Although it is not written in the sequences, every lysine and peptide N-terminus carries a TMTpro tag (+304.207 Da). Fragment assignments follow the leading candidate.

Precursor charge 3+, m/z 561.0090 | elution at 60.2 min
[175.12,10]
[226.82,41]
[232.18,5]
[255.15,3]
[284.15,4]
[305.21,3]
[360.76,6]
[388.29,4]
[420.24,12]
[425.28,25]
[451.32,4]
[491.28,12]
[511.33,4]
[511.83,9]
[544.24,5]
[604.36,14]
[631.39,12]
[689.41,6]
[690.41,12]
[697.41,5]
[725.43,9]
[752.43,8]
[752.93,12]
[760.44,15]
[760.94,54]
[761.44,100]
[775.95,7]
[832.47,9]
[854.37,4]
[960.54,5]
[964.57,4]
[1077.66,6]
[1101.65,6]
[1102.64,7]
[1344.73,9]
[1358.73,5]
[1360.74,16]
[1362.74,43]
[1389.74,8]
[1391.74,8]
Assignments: y4(2+) 425.28, b3 604.36, b1 420.24, b2 491.28, y8(2+) 631.39, y1 175.12, b5 832.47, y3(2+) 360.76, y6 1077.66, b7(2+) 697.41, y5 964.57, whole tag 305.21
Candidate peptides:
  DAILDEKIR (confidence 99%)
PTMs: only the fixed ones
Molecular formula: C62[13C]14H131N15[15N]4O22
Precursor mass error: -0.9 ppm
Explained intensity: 23%
Bonds covered: 8 of 8

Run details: The protease here was trypsin. Analysis was carried out on Orbitrap Fusion Lumos.